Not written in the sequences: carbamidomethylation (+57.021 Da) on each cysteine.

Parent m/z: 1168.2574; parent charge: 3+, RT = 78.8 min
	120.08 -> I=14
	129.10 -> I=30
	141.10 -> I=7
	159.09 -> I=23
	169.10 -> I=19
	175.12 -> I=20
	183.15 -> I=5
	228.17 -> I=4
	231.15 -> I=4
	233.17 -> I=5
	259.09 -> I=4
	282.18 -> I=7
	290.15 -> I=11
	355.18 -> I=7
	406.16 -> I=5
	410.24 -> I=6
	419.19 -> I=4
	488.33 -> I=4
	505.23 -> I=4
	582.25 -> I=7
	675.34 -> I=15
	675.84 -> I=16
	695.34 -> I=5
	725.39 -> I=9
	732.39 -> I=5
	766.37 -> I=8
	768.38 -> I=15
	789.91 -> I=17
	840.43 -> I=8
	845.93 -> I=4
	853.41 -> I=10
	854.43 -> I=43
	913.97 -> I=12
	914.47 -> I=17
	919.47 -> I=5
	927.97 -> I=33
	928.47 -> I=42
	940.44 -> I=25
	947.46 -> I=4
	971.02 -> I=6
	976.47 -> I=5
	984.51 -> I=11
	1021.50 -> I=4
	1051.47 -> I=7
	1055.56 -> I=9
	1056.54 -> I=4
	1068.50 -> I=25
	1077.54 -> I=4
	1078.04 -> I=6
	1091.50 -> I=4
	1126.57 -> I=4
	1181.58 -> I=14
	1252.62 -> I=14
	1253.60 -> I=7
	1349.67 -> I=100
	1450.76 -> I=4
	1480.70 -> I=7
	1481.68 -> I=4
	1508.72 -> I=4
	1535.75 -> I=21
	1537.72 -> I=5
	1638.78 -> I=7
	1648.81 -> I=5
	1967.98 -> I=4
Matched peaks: 1349.67: y(12); 854.43: b(14)++; 928.47: b(15)++ isotope; 927.97: b(15)++; 1068.50: y(9); 940.44: y(8); 159.09: imm. W; 1535.75: y(13); 175.12: y(1); 169.10: int(PA); 789.91: b(13)++; 675.84: y(12)++ isotope; 768.38: y(13)++; 675.34: y(12)++; 1252.62: y(11); 120.08: imm. F; 1181.58: y(10); 984.51: b(16)++; 290.15: y(2); 853.41: y(7); 725.39: b(12)++; 766.37: y(6); 582.25: y(4); 141.10: int(PA-CO); 355.18: int(WPA); 282.18: int(PAI); 1051.47: y(9)-NH3; 1078.04: b(17)++ isotope; 410.24: int(PAIQ); 695.34: y(5); 406.16: int(EEF); 732.39: b(6); 919.47: b(15)-NH3++; 259.09: int(EE); 419.19: y(3); 1077.54: b(17)++; 488.33: b(4); 228.17: b(2); 505.23: int(FIED); 845.93: b(14)-NH3++
Match: KVFIEDVSREFVEEFIWPAIQSSALYEDR, secure
Formula: C162H240N38O49 | Error: +1.4 ppm | Matched intensity: 78% | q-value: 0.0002 | Source protein: Argininosuccinate synthase (ASS1, P00966) | Species: Homo sapiens

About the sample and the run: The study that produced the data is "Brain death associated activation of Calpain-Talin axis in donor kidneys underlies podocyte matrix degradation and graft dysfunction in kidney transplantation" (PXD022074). Taxonomy: Homo sapiens. Recorded for this sample: run type: fraction series; material: kidney cortex biopsy, pooled; fraction: gel slice 15. For digestion, trypsin was used. MS used: Q Exactive HF.